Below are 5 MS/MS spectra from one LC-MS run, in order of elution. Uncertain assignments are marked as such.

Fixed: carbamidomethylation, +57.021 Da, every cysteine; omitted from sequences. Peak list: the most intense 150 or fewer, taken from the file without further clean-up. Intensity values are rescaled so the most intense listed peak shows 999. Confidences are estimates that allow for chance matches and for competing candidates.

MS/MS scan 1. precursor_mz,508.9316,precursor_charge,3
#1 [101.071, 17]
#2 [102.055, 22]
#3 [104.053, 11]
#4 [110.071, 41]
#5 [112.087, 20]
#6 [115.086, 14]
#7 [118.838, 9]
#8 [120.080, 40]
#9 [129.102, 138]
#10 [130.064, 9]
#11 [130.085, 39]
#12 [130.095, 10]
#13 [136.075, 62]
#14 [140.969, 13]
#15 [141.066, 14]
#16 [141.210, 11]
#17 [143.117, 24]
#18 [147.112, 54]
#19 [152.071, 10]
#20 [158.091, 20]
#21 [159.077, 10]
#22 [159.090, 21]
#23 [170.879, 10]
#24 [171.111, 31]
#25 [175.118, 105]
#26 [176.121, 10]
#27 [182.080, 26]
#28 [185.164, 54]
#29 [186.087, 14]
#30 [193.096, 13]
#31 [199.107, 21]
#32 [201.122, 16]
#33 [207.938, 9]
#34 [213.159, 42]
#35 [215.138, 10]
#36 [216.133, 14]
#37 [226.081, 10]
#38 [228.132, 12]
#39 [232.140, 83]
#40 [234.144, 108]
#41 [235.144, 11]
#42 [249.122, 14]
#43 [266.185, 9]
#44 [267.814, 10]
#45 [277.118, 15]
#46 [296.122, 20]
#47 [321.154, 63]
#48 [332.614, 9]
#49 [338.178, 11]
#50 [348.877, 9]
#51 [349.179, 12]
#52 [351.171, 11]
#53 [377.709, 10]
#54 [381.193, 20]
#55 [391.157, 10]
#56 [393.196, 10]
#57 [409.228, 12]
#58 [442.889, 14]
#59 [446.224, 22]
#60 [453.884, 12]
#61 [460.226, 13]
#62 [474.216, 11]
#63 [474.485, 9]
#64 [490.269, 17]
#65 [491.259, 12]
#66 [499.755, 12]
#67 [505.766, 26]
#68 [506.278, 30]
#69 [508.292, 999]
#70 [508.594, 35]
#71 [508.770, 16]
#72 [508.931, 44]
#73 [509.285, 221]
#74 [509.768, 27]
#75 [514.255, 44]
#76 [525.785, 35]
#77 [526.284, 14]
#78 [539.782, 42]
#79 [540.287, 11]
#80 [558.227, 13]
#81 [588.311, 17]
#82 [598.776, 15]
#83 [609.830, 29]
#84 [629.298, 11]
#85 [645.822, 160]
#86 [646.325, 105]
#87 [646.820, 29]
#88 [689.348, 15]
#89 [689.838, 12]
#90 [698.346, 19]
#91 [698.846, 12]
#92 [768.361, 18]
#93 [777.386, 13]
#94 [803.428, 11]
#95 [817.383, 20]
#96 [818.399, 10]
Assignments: 147.112 is y1; 234.144 is y2; 349.179 is y3; 446.224 is y4; 505.766 is y9²⁺; 514.255 is b4; 629.298 is b5; 393.196 is b6²⁺; 539.782 is b9²⁺; 588.311 is b10²⁺; 645.822 is b11²⁺; 689.348 is b12²⁺; 129.102 is y1-H2O; 130.085 is y1-NH3; 216.133 is y2-H2O; 249.122 is b4-NH3²⁺; 768.361 is b6-NH3; 508.594 is p³⁺; 102.055 is imm. E; 112.087 is imm. R-NH3; 508.931 is p³⁺ iso1; 540.287 is b9²⁺ iso1; 646.325 is b11²⁺ iso1
Match: RIEDDRPPVPDSK via the M+1 peak 0.99

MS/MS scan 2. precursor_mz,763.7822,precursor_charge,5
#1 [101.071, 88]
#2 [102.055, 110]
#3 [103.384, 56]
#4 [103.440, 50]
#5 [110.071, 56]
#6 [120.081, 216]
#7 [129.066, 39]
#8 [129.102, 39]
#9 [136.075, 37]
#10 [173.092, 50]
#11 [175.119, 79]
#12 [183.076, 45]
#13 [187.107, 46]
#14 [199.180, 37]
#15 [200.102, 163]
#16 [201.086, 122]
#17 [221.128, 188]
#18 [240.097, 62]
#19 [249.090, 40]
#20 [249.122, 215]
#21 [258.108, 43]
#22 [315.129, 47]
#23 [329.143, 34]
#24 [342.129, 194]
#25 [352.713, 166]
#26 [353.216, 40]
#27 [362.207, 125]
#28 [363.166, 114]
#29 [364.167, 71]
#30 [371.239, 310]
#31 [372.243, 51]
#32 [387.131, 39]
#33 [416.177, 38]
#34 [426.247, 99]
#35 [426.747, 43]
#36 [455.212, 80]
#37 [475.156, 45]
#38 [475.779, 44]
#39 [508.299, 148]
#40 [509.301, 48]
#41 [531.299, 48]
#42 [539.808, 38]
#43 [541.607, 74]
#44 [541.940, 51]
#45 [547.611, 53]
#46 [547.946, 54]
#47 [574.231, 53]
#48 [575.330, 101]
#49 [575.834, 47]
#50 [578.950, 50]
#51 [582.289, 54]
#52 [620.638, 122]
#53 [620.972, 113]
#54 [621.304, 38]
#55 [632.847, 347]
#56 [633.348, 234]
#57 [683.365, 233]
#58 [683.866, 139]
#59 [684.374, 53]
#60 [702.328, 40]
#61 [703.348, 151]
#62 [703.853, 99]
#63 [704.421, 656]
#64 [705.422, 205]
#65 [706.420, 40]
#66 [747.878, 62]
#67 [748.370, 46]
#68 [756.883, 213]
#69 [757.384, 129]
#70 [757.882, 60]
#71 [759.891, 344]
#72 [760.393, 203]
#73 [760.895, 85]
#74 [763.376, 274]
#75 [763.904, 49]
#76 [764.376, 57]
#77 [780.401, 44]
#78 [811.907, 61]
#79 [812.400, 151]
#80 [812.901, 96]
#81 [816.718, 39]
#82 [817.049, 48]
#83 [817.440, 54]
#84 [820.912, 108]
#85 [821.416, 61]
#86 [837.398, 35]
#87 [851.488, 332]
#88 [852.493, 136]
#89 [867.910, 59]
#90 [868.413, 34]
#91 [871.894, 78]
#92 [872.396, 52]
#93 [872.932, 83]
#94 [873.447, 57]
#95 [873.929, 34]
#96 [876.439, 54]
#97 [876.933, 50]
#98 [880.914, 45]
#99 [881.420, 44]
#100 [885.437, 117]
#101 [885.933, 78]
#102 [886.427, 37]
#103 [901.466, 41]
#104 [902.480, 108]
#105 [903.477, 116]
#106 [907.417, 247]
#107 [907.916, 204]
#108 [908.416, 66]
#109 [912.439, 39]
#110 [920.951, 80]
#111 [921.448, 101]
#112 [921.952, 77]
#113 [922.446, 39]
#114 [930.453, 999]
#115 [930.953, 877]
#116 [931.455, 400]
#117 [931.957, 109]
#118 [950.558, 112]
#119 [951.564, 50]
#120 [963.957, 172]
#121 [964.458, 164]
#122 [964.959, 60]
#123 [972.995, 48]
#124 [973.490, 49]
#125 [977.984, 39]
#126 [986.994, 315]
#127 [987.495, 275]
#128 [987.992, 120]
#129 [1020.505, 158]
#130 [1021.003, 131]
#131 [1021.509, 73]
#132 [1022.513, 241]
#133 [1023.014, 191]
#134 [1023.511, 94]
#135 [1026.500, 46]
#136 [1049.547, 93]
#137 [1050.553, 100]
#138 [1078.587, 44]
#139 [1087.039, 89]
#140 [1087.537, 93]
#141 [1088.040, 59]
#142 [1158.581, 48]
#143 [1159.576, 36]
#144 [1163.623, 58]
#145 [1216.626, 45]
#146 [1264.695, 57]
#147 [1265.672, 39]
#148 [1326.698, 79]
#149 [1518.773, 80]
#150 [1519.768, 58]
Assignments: 175.119 is y1; 371.239 is y3; 508.299 is y4; 704.421 is y6; 352.713 is y6²⁺; 851.488 is y7; 426.247 is y7²⁺; 950.558 is y8; 475.779 is y8²⁺; 539.808 is y9²⁺; 575.330 is y10²⁺; 632.847 is y11²⁺; 683.365 is y12²⁺; 756.883 is y13²⁺; 820.912 is y14²⁺; 547.611 is y14³⁺; 885.437 is y15²⁺; 920.951 is y16²⁺; 187.107 is b2; 574.231 is b5; 702.328 is b6; 1026.500 is b10; 582.289 is b11²⁺; 703.348 is b13²⁺; 1518.773 is b14; 759.891 is b14²⁺; 872.932 is b16²⁺; 930.453 is b17²⁺; 620.638 is b17³⁺; 986.994 is b18²⁺; 1022.513 is b19²⁺; 1087.039 is b20²⁺; 816.718 is b22³⁺; 531.299 is y9-NH3²⁺; 747.878 is y13-H2O²⁺; 748.370 is y13-NH3²⁺; 811.907 is y14-H2O²⁺; 812.400 is y14-NH3²⁺; 921.448 is b17-H2O²⁺; 977.984 is b18-H2O²⁺; 763.376 is p⁵⁺; 129.066 is internal GA; 173.092 is internal AE-CO; 183.076 is internal AE-H2O; 200.102 is internal AQ; 201.086 is internal AE; 240.097 is internal EQ-H2O; 249.090 is internal M(+15.99)T; 258.108 is internal EQ; 315.129 is internal DAQ; 329.143 is internal AEQ; 342.129 is internal PED; 416.177 is internal TDAQ; 455.212 is internal LPED; 101.071 is imm. Q; 102.055 is imm. E; 110.071 is imm. H; 120.081 is imm. F; 353.216 is y6²⁺ iso1; 372.243 is y3 iso1; 426.747 is y7²⁺ iso1; 509.301 is y4 iso1; 547.946 is y14³⁺ iso1; 575.834 is y10²⁺ iso1; 620.972 is b17³⁺ iso1; 621.304 is b17³⁺ iso2; 633.348 is y11²⁺ iso1; 683.866 is y12²⁺ iso1; 703.853 is b13²⁺ iso1; 705.422 is y6 iso1; 706.420 is y6 iso2; 757.384 is y13²⁺ iso1; 757.882 is y13²⁺ iso2; 760.393 is b14²⁺ iso1; 760.895 is b14²⁺ iso2; 812.901 is y14-NH3²⁺ iso1; 817.049 is b22³⁺ iso1; 821.416 is y14²⁺ iso1; 852.493 is y7 iso1; 885.933 is y15²⁺ iso1; 921.952 is b17-H2O²⁺ iso1; 922.446 is b17-H2O²⁺ iso2; 930.953 is b17²⁺ iso1; 931.455 is b17²⁺ iso2; 931.957 is b17²⁺ iso3; 951.564 is y8 iso1; 987.495 is b18²⁺ iso1; 987.992 is b18²⁺ iso2; 1023.014 is b19²⁺ iso1; 1023.511 is b19²⁺ iso2; 1087.537 is b20²⁺ iso1; 1088.040 is b20²⁺ iso2; 1519.768 is b14 iso1
Match: VSEEEKPGAVHLELPEDIAEQM(+15.99)TDAQVFPVHPVR via the M+2 peak 0.99

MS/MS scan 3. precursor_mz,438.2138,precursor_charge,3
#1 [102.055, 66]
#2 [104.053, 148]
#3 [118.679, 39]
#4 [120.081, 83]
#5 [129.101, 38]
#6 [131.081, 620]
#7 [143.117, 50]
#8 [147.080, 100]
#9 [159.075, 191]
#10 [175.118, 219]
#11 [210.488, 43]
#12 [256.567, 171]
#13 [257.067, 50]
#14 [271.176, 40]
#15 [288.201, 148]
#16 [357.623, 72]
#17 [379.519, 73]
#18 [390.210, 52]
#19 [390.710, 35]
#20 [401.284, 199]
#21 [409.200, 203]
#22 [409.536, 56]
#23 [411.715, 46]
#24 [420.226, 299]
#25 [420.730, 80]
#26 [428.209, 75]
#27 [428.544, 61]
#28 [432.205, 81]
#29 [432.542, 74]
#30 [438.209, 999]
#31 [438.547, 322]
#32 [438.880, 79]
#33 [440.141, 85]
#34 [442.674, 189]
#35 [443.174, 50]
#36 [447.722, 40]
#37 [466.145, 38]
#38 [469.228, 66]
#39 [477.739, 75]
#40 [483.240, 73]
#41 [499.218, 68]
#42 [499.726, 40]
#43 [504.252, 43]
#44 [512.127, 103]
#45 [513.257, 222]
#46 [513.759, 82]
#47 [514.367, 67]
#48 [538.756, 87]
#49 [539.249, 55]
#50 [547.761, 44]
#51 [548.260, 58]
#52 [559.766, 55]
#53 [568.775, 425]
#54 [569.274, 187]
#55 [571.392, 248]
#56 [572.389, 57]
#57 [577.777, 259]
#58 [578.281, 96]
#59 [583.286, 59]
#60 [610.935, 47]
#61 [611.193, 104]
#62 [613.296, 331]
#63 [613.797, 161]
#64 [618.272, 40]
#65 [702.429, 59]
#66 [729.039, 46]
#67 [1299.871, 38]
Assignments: 175.118 is y1; 288.201 is y2; 401.284 is y3; 514.367 is y4; 571.392 is y5; 702.429 is y6; 477.739 is y8²⁺; 513.257 is y9²⁺; 577.777 is y10²⁺; 613.296 is y11²⁺; 409.200 is y11³⁺; 159.075 is b2; 512.127 is b5; 611.193 is b6; 271.176 is y2-NH3; 469.228 is y8-NH3²⁺; 504.252 is y9-H2O²⁺; 568.775 is y10-H2O²⁺; 131.081 is a2; 432.205 is p-H2O³⁺; 438.209 is p³⁺; 102.055 is imm. E; 104.053 is imm. M; 409.536 is y11³⁺ iso1; 432.542 is p-H2O³⁺ iso1; 438.547 is p³⁺ iso1; 438.880 is p³⁺ iso2; 513.759 is y9²⁺ iso1; 569.274 is y10-H2O²⁺ iso1; 578.281 is y10²⁺ iso1; 613.797 is y11²⁺ iso1
Match: SAEADVMGLLLR plus a calcium ion in place of two protons (+37.947 Da), site not determined 0.90

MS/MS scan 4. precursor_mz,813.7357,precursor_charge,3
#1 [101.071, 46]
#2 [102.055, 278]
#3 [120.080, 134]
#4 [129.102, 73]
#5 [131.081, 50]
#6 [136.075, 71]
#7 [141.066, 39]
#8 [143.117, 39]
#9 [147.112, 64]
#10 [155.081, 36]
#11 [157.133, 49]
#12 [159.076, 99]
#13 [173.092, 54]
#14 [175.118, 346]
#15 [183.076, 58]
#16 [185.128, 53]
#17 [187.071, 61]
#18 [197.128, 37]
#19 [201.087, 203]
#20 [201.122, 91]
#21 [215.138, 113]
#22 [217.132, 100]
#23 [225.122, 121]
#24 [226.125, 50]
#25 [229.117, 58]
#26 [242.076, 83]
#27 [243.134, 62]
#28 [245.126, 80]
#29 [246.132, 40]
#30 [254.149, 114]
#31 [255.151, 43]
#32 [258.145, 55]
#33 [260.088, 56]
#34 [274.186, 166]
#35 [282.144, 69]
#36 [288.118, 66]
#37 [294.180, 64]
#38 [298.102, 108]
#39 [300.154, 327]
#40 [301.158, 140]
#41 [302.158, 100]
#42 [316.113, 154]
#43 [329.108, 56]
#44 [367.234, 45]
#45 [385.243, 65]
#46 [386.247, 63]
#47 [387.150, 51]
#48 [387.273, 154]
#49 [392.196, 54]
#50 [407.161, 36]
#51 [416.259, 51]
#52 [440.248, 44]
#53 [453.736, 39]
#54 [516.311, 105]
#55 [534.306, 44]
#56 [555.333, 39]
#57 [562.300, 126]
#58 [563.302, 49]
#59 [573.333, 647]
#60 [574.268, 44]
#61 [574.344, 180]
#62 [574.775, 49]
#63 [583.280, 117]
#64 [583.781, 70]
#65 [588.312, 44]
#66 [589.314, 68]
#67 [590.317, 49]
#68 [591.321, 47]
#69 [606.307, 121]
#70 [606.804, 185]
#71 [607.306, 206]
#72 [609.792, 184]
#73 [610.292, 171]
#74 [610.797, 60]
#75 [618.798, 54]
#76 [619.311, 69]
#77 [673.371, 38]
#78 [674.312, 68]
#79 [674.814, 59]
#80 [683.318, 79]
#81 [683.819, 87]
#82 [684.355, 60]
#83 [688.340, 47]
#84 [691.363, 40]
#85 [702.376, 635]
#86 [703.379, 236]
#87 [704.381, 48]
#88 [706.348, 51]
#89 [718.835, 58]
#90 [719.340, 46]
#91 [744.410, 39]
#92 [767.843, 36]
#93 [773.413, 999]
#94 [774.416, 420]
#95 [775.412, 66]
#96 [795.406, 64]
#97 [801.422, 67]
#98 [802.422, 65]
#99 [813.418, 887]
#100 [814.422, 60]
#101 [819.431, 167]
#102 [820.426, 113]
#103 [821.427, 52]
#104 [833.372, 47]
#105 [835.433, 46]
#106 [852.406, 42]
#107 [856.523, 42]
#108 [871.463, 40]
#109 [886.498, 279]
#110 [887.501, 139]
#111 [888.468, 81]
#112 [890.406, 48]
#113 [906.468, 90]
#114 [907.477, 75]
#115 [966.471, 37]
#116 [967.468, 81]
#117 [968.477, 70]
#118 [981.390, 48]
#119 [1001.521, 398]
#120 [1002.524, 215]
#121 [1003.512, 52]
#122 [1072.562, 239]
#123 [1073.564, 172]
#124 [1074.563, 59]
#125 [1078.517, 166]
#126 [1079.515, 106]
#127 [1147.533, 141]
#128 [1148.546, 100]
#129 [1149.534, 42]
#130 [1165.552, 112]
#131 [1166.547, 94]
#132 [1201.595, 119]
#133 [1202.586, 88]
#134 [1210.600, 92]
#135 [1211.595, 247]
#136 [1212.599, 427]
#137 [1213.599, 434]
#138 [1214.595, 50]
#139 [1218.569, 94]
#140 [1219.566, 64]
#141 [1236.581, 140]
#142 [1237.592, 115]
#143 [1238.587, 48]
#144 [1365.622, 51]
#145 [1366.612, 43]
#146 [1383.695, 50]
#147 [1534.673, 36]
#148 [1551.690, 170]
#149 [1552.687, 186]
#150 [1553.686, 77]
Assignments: 175.118 is y1; 274.186 is y2; 387.273 is y3; 516.311 is y4; 573.333 is y5; 702.376 is y6; 773.413 is y7; 886.498 is y8; 1001.521 is y9; 1072.562 is y10; 1201.595 is y11; 245.126 is b2; 392.196 is b3; 562.300 is b5; 706.348 is b7; 819.431 is b8; 906.468 is b9; 1078.517 is b11; 1165.552 is b12; 1236.581 is b13; 1365.622 is b14; 1551.690 is b16; 688.340 is b7-H2O; 801.422 is b8-H2O; 888.468 is b9-H2O; 1147.533 is b12-H2O; 1218.569 is b13-H2O; 217.132 is a2; 534.306 is a5; 131.081 is internal SA-CO; 141.066 is internal SA-H2O; 157.133 is internal LA-CO; 159.076 is internal SA; 173.092 is internal AE-CO; 183.076 is internal AE-H2O; 185.128 is internal LA; 187.071 is internal AD; 201.087 is internal AE; 201.122 is internal SL; 215.138 is internal EL-CO; 225.122 is internal EL-H2O; 229.117 is internal DL; 242.076 is internal SGD-H2O; 243.134 is internal EL; 258.145 is internal LGS; 260.088 is internal SGD; 288.118 is internal SAE; 298.102 is internal EAD-H2O; 300.154 is internal ADL; 316.113 is internal EAD; 387.150 is internal AEAD; 102.055 is imm. E; 120.080 is imm. F; 301.158 is internal ADL iso1; 563.302 is b5 iso1; 703.379 is y6 iso1; 704.381 is y6 iso2; 774.416 is y7 iso1; 802.422 is b8-H2O iso1; 887.501 is y8 iso1; 907.477 is b9 iso1; 1002.524 is y9 iso1; 1073.564 is y10 iso1; 1074.563 is y10 iso2; 1079.515 is b11 iso1; 1148.546 is b12-H2O iso1; 1166.547 is b12 iso1; 1219.566 is b13-H2O iso1; 1237.592 is b13 iso1; 1238.587 is b13 iso2; 1552.687 is b16 iso1; 1553.686 is b16 iso2
Match: FPFGLGSLSGDSAEADLAEGELVR via the M+2 peak 0.80; or PFFGLGSLSGDSAEADLAEGELVR via the M+2 peak 0.20
The order of two neighbouring residues is in doubt.

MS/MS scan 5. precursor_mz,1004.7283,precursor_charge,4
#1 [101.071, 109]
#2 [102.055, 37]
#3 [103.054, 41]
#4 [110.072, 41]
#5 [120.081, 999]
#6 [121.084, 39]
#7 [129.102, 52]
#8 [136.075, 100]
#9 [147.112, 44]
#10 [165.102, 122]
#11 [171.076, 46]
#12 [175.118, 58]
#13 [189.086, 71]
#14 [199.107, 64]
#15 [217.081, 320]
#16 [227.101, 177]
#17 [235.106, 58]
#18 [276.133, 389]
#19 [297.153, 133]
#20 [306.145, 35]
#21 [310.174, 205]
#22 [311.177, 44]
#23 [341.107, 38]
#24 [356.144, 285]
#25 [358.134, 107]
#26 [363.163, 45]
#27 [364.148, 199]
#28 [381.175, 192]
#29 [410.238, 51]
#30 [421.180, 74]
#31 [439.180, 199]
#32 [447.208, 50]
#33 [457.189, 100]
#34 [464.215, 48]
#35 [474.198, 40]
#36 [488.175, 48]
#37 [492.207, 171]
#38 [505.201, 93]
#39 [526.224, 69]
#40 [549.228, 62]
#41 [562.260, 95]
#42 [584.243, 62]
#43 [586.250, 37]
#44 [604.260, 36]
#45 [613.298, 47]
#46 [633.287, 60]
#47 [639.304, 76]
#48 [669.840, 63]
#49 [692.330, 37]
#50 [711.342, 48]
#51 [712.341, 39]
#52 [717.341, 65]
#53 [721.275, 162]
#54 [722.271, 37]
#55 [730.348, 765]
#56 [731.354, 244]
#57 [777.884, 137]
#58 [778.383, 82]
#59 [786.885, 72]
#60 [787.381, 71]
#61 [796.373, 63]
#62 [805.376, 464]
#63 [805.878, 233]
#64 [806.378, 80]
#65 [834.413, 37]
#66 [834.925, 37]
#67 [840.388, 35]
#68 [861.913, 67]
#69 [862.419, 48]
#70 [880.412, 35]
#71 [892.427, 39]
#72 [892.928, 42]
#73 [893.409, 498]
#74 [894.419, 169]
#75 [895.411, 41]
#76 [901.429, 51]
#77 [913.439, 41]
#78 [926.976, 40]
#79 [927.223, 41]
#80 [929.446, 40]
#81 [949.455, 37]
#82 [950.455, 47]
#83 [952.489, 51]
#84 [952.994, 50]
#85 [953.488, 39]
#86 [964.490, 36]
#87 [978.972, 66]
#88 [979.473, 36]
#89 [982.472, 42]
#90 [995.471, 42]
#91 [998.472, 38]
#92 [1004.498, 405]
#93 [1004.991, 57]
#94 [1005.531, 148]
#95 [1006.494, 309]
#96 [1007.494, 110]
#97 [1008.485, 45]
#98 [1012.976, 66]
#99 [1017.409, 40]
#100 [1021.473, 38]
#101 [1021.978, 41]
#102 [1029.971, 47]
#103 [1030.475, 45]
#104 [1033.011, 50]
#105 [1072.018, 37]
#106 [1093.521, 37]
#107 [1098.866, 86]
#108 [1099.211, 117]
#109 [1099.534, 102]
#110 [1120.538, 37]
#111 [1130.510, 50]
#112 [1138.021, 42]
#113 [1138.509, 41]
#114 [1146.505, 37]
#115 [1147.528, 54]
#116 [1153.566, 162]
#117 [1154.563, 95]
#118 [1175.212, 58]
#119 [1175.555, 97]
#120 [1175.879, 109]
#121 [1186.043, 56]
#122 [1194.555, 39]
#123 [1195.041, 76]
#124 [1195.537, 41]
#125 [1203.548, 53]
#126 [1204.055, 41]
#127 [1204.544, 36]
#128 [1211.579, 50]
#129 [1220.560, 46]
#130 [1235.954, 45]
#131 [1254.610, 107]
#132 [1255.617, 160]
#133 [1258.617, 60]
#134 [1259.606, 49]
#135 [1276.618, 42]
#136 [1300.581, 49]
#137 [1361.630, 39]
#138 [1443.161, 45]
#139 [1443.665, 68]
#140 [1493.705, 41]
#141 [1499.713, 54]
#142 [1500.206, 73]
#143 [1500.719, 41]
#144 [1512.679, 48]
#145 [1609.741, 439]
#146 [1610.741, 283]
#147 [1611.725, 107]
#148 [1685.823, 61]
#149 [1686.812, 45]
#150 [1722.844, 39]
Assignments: 147.112 is y1; 310.174 is y2; 562.260 is y4; 633.287 is y5; 730.348 is y6; 893.409 is y7; 447.208 is y7²⁺; 1006.494 is y8; 1153.566 is y9; 1254.610 is y10; 692.330 is y11²⁺; 1512.679 is y12; 1609.741 is y13; 805.376 is y13²⁺; 1722.844 is y14; 861.913 is y14²⁺; 978.972 is y16²⁺; 1211.579 is y20²⁺; 1499.713 is y25²⁺; 1098.866 is y28³⁺; 1175.212 is y31³⁺; 950.455 is y33⁴⁺; 217.081 is b2; 364.148 is b3; 492.207 is b4; 549.228 is b5; 721.275 is b7; 1017.409 is b10; 1130.510 is b11; 1029.971 is b19²⁺; 129.102 is y1-H2O; 796.373 is y13-H2O²⁺; 474.198 is b4-H2O; 1138.021 is b21-H2O²⁺; 1194.555 is b22-H2O²⁺; 1195.041 is b22-NH3²⁺; 189.086 is a2; 199.107 is internal PE-CO; 227.101 is internal PE; 235.106 is internal FS; 276.133 is internal FQ; 297.153 is internal PAQ; 356.144 is internal PEE; 358.134 is internal QGGD; 410.238 is internal PAQL; 421.180 is internal PAHD; 457.189 is internal PEET; 584.243 is internal PAHDY; 604.260 is internal PEETF; 717.341 is internal PEETFL; 101.071 is imm. Q; 102.055 is imm. E; 110.072 is imm. H; 120.081 is imm. F; 136.075 is imm. Y; 121.084 is imm. F iso1; 311.177 is y2 iso1; 731.354 is y6 iso1; 805.878 is y13²⁺ iso1; 806.378 is y13²⁺ iso2; 862.419 is y14²⁺ iso1; 894.419 is y7 iso1; 979.473 is y16²⁺ iso1; 1007.494 is y8 iso1; 1030.475 is b19²⁺ iso1; 1154.563 is y9 iso1; 1175.555 is y31³⁺ iso1; 1195.537 is b22-NH3²⁺ iso1; 1255.617 is y10 iso1; 1500.206 is y25²⁺ iso1; 1500.719 is y25²⁺ iso2; 1610.741 is y13 iso1
Match: TDFQGGDPAQLYNSVHSQIFSLPEETFLYPAHDYK via the M+1 peak 0.99

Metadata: The sample comes from Marchantia polymorpha. Protein digestion was performed with trypsin. Instrument and fragmentation method: Q Exactive Plus, HCD.